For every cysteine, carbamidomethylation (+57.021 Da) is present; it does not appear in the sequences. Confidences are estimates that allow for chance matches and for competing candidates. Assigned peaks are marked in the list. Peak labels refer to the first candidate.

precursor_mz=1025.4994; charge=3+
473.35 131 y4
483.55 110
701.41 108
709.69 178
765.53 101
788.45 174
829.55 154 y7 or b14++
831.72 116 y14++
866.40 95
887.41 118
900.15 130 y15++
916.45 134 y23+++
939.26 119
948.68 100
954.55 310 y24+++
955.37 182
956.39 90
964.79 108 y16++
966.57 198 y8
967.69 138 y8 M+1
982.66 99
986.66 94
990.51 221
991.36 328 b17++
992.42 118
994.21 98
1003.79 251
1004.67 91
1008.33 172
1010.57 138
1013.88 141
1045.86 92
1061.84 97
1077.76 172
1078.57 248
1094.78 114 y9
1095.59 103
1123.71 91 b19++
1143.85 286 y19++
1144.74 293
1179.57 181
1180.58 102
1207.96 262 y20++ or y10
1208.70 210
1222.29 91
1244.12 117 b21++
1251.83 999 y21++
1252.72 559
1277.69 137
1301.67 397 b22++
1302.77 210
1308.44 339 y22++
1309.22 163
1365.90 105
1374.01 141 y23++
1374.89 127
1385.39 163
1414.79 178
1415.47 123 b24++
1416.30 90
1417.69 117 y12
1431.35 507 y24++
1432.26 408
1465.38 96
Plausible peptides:
1) NVDMLSEMVQEHDEPILQHLQDVQVK: almost certain
Modified residues: none | Molecular formula: C131H212N36O45S2 | Calculated monoisotopic mass: 3073.4849 Da | Precursor mass error: -2.8 ppm | Bond coverage: 15 of 25 | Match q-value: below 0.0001 | Source protein: Nucleosome assembly protein 1-like 4 (CGI_10003086, K1QKW8) | Position in protein: 215-240

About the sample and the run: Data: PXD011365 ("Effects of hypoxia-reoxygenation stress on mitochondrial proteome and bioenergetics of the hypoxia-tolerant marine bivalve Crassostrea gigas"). Sampled organism(s): Magallana gigas. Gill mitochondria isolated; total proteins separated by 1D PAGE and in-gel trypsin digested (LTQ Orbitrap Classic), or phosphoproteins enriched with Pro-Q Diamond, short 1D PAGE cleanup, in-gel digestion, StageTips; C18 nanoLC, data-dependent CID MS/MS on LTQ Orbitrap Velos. Proteolysis: trypsin. The fragmentation method was CID. Fragment m/z values are accurate only to about 0.5.